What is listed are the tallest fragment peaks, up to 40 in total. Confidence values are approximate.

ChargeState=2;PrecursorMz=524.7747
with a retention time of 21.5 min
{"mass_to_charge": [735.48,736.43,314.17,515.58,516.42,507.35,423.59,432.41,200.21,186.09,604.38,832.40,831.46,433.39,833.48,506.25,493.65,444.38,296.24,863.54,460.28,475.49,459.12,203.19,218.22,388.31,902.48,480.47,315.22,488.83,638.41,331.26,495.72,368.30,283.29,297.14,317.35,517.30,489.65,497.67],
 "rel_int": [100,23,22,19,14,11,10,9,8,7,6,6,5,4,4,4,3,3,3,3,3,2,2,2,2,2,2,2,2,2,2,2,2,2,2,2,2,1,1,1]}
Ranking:
* GGAQPYSAVAK (confident)
Modifications: none
Cleavages seen: 6 of 10
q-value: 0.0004
From protein: Pilus assembly protein N-terminal domain-containing protein (DW011_25640, A0A0P0F8L0)
Order taken from the database: G1-A3, P5-Y6, A8-V9
Peak assignments:
- 735.48: y7
- 736.43: y7 isotope
- 314.17: b4
- 515.58: prec-H2O++
- 423.59: y8-H2O++
- 432.41: y8++
- 200.21: y2-H2O
- 186.09: b3
- 831.46: b9
- 296.24: b4-H2O
- 863.54: y8
- 475.49: y5
- 218.22: y2
- 388.31: y4
- 902.48: b10

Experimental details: Source species: Bacteroides thetaiotaomicron. Bacteroides thetaiotaomicron strain 3731 was grown on seaweed-derived carrageenan or galactose as the sole carbon source, in triplicate. Soluble, secreted and membrane proteomes were enriched and analysed by LC-MS/MS to find proteins used in seaweed polysaccharide degradation. Recorded for this sample: strain: 3731. Protein cleavage by trypsin. The instrument in this experiment was LTQ Orbitrap Classic; ions were fragmented by CID. Expect fragment mass errors of up to 0.5 m/z.